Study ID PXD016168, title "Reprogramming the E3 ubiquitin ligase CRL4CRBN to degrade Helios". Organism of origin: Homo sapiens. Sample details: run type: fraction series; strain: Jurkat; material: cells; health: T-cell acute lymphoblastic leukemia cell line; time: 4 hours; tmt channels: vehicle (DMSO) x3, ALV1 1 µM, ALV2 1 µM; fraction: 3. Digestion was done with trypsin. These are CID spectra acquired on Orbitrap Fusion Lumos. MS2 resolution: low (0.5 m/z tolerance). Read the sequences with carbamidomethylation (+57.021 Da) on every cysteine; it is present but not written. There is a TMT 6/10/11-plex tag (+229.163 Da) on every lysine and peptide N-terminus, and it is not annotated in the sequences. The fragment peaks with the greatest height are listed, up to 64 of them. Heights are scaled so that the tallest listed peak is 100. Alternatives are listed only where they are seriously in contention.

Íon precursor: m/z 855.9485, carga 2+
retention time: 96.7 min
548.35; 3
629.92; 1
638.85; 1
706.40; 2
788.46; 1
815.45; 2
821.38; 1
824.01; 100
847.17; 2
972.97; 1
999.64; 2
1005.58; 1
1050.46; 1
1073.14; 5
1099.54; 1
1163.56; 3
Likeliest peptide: SM[Oxidation]NQAICIPLYR
Estimated confidence: strong, 90%
Lower-ranked matches: n/a
PTMs: oxidation on M2
Elemental formula: C71[13C]4H124N19[15N]O21S2
Monoisotopic mass: 1709.8796 Da
Mass error: +1.7 ppm
Intensity explained: 5%
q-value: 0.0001
Protein: Anaphase-promoting complex subunit 4 (ANAPC4, Q9UJX5)
Residues: 547-558
Organism: Homo sapiens
Neutral mass: 1709.882 Da
Stretches of unproven order: S1-C7, P9-R12
Peak assignments:
548.35; 3 [y4]
629.92; 1 [?]
638.85; 1 [?]
706.40; 2 [?]
788.46; 1 [?]
815.45; 2 [?]
821.38; 1 [?]
824.01; 100 [?]
847.17; 2 [?]
972.97; 1 [?]
999.64; 2 [?]
1005.58; 1 [?]
1050.46; 1 [b7]
1073.14; 5 [?]
1099.54; 1 [?]
1163.56; 3 [b8]